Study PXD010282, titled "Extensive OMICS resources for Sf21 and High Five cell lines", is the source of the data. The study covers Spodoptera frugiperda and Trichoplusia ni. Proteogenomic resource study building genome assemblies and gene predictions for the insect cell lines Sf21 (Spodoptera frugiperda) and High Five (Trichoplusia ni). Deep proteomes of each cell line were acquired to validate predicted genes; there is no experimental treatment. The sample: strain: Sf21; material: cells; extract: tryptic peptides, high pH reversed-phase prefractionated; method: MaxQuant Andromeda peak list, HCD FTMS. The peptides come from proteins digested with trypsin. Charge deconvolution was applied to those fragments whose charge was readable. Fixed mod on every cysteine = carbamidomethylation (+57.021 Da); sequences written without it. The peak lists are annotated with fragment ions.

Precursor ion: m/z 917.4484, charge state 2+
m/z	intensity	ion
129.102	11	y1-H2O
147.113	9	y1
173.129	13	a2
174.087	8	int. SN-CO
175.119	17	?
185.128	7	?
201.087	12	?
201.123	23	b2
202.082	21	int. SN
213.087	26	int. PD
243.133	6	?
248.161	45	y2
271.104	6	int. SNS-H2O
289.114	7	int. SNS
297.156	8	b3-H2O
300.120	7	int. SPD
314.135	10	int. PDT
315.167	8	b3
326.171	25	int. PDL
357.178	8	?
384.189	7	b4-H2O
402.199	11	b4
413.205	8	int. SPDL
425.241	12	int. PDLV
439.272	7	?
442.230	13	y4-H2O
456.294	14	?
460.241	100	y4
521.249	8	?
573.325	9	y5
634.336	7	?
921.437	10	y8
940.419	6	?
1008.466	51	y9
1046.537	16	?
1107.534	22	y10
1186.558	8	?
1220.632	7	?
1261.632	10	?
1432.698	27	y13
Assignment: LSNSPDLVSSCTLPDTK, probability 0.99
Mods: only the fixed ones
Explained intensity: 79%
Bond coverage: 10 of 16
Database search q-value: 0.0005
Organism: Spodoptera frugiperda
Precursor neutral mass: 1832.882 Da
Order not fixed by the main ion series: L1-S2, P5-L7, S10-T12, P14-D15